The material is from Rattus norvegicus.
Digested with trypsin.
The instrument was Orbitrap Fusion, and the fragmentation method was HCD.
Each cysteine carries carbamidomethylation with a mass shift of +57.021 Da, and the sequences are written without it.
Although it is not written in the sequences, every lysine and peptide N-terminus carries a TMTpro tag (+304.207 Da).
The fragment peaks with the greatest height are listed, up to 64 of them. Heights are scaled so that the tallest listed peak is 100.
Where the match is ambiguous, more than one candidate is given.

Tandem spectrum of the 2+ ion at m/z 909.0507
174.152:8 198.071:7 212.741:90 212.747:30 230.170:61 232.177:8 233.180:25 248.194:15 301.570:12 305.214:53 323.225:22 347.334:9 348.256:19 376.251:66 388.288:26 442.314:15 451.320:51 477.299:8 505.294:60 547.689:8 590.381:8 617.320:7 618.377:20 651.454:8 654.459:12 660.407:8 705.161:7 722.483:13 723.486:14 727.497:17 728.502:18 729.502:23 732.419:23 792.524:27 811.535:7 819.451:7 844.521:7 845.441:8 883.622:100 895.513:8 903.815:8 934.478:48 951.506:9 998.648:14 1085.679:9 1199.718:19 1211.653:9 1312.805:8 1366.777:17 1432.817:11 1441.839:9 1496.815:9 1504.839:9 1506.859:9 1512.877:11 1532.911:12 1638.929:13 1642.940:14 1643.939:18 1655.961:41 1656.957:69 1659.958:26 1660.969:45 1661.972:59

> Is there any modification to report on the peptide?
No modifications to list.

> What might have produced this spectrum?
- AELNSDKK - very strong, 99%

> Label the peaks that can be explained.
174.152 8 n/a
198.071 7 n/a
212.741 90 n/a
212.747 30 n/a
230.170 61 n/a
232.177 8 n/a
233.180 25 n/a
248.194 15 n/a
301.570 12 n/a
305.214 53 whole tag
323.225 22 n/a
347.334 9 n/a
348.256 19 a1
376.251 66 b1
388.288 26 n/a
442.314 15 n/a
451.320 51 y1
477.299 8 a2
505.294 60 b2
547.689 8 n/a
590.381 8 a3
617.320 7 n/a
618.377 20 b3
651.454 8 n/a
654.459 12 n/a
660.407 8 n/a
705.161 7 n/a
722.483 13 n/a
723.486 14 n/a
727.497 17 n/a
728.502 18 n/a
729.502 23 n/a
732.419 23 b4
792.524 27 n/a
811.535 7 n/a
819.451 7 b5
844.521 7 n/a
845.441 8 n/a
883.622 100 y2
895.513 8 n/a
903.815 8 n/a
934.478 48 b6
951.506 9 n/a
998.648 14 y3
1085.679 9 y4
1199.718 19 y5
1211.653 9 n/a
1312.805 8 y6
1366.777 17 b7
1432.817 11 n/a
1441.839 9 y7
1496.815 9 n/a
1504.839 9 n/a
1506.859 9 n/a
1512.877 11 n/a
1532.911 12 n/a
1638.929 13 n/a
1642.940 14 n/a
1643.939 18 n/a
1655.961 41 n/a
1656.957 69 n/a
1659.958 26 n/a
1660.969 45 n/a
1661.972 59 n/a

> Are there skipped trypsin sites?
1: after K7.

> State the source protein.
AP-1 complex subunit beta-1 (Ap1b1, P52303), residues 20 to 27.